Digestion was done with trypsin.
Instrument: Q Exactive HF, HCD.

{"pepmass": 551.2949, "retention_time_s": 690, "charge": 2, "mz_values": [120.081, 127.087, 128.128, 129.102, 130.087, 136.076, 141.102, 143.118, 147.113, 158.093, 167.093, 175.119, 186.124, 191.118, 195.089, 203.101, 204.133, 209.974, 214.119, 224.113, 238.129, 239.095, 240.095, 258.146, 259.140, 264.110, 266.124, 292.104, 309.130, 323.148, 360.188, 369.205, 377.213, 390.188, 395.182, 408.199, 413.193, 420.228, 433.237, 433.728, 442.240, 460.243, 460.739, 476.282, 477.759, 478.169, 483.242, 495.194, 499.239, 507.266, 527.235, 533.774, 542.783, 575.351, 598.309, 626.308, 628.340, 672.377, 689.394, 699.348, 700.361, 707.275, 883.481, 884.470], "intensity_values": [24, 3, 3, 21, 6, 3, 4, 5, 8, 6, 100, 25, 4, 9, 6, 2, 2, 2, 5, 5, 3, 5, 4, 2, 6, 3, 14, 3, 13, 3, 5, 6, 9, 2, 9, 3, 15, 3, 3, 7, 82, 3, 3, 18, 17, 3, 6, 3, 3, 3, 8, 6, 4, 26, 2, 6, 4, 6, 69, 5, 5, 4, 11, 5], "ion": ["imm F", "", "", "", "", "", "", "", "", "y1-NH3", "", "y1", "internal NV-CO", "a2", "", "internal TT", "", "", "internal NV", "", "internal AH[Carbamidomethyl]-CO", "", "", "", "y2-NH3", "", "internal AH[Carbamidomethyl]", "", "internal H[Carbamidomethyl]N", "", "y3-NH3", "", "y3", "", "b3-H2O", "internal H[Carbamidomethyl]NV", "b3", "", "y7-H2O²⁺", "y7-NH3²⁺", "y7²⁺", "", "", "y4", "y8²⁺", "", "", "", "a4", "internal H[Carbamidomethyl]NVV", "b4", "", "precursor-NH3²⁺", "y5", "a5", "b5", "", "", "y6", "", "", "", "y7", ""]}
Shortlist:
1. FAH[Carbamidomethyl]NVVTTR (confidence 0.90)
Modified residues: carbamidomethylation on H3 | Calculated monoisotopic mass: 1100.5727 Da | Precursor error: +2.3 ppm | Share of listed intensity explained: 62% | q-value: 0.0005 | Observed mass: 1100.575 Da | Stretches of unproven order: none